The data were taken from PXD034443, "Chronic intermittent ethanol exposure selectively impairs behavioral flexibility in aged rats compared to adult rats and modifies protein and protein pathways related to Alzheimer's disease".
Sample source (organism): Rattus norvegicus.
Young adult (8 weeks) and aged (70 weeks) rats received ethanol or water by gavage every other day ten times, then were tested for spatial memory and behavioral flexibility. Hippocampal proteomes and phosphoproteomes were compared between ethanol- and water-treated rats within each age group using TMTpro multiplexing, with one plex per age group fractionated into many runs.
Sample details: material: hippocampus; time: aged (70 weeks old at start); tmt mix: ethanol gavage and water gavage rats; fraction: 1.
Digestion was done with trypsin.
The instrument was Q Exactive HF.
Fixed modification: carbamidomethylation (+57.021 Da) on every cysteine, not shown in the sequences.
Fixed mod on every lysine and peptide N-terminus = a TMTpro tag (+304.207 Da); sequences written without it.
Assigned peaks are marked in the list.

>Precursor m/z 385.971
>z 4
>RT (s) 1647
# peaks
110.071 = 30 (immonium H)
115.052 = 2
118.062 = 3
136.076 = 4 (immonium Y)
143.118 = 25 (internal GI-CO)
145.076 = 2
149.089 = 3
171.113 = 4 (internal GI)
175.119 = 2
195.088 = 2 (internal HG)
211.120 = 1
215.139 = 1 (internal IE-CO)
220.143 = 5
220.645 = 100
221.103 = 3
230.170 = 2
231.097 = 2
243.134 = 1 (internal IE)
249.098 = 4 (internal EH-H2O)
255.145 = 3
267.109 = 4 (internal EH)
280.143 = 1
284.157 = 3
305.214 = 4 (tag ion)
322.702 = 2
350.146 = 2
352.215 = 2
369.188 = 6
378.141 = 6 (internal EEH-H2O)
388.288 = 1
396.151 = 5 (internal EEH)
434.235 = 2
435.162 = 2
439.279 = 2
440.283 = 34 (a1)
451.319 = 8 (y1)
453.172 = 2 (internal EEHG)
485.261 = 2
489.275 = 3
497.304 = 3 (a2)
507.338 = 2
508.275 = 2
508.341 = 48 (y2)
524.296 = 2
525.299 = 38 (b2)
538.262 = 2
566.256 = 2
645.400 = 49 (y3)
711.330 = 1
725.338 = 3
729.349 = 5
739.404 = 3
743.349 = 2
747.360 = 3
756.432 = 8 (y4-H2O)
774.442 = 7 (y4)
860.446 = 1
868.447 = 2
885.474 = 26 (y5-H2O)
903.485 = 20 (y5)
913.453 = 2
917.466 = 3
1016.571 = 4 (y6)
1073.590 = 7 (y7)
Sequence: YGIEEHGK
Confidence in the match: 0.99
Backbone bonds with an ion: 7 of 7
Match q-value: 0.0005
Taxon: Rattus norvegicus
Residues whose order the peaks leave open: none